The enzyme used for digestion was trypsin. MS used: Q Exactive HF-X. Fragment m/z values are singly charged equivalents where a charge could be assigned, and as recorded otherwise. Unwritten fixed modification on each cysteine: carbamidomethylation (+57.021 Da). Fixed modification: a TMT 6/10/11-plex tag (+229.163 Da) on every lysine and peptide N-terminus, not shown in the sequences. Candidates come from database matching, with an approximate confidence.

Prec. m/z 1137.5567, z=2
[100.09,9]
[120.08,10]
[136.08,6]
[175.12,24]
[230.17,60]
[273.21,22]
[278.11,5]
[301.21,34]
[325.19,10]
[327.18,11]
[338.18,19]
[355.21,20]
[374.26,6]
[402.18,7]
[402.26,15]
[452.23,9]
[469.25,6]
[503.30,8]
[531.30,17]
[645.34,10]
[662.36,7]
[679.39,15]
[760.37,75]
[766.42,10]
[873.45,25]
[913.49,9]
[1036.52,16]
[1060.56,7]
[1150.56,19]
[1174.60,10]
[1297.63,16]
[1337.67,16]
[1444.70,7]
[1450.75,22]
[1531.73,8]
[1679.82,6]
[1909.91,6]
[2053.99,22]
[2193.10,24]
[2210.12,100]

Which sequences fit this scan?
ATENDIYNFFSPLNPM(+15.99)R
Assignment confidence: almost certain

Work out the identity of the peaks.
imm F = 120.08, imm Y = 136.08, y1 = 175.12, cleaved tag = 230.17, a1 = 273.21, YN internal = 278.11, b1 = 301.21, PLN internal = 325.19, y3-64 = 355.21, a2 = 374.26, y3-17 = 402.18, b2 = 402.26, y4-64 = 469.25, a3 = 503.30, b3 = 531.30, b4 = 645.34, y6-64 = 679.39, b5 = 760.37, y7-64 = 766.42, b6 = 873.45, y8-64 = 913.49, b7 = 1036.52, y9-64 = 1060.56, b8 = 1150.56, y10-64 = 1174.60, b9 = 1297.63, y11-64 = 1337.67, b10 = 1444.70, y12-64 = 1450.75, b11 = 1531.73, y14-64 = 1679.82, y16-64 = 1909.91

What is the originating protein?
Heterogeneous nuclear ribonucleoprotein H2 (HNRNPH2, P55795), residues 300 to 316.

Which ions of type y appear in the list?
y1.

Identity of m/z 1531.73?
Assignment for m/z 1531.73: b11, i.e. the first 11 residues (ATENDIYNFFS), charge 1+.

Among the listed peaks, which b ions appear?
b1, b2, b3, b4, b5, b6, b7, b8, b9, b10 and b11.